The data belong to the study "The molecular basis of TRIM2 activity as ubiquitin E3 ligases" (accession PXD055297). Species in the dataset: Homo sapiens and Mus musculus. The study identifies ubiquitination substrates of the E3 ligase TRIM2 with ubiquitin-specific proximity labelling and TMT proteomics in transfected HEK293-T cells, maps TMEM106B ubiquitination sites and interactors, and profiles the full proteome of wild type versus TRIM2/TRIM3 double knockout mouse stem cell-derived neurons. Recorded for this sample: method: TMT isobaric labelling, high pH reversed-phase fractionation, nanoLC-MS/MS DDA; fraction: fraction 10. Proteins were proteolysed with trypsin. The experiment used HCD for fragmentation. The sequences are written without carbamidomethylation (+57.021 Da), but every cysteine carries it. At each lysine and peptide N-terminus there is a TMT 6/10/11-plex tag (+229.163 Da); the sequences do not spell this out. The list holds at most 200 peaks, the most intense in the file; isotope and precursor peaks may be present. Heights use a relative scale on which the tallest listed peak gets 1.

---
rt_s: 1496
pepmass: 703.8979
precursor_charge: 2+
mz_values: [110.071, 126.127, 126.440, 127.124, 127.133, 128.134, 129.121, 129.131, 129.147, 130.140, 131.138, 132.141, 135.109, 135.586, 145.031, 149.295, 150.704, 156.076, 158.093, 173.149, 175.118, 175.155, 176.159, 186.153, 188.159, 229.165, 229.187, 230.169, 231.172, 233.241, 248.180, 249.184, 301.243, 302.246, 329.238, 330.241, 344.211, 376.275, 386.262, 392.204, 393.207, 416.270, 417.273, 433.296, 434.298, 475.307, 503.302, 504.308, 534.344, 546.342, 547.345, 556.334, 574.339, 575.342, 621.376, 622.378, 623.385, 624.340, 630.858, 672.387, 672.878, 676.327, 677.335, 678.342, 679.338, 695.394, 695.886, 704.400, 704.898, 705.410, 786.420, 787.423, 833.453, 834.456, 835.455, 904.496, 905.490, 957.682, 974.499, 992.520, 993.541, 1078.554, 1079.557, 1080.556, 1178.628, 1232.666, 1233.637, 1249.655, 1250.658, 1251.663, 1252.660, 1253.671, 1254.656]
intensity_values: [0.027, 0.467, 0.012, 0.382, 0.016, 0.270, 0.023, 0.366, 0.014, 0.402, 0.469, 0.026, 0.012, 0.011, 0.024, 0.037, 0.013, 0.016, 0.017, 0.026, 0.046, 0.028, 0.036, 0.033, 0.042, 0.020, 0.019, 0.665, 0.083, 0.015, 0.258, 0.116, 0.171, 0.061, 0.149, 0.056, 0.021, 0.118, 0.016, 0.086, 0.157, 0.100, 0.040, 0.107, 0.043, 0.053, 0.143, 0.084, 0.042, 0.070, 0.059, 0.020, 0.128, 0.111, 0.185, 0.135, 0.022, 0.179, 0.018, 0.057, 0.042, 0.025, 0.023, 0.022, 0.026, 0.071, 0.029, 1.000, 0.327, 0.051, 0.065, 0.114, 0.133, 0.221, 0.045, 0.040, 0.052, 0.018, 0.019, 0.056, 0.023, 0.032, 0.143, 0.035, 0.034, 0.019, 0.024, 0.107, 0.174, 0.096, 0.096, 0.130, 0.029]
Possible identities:
1. VSSAPDSTGK, very strong, 99%
Formula: C54[13C]8H105N13[15N]2O21; Matched intensity: 53%; Bond coverage: 8 of 9; Protein's organism: Mus musculus
Peak labels:
mz,ion
126.127,tag reporter
127.124,tag reporter
127.133,tag reporter
128.134,tag reporter
129.131,tag reporter
130.140,tag reporter
131.138,tag reporter
132.141,tag reporter M+1
230.169,intact tag
231.172,intact tag M+1
301.243,a1
302.246,a1 M+1
329.238,b1
330.241,b1 M+1
376.275,y1
416.270,b2
417.273,b2 M+1
433.296,y2
434.298,y2 M+1
475.307,a3
503.302,b3
504.308,b3 M+1
534.344,y3
546.342,a4
574.339,b4
621.376,y4
622.378,y4 M+1
623.385,y4 M+2
786.420,b6
833.453,y6
904.496,y7
974.499,b8
1078.554,y9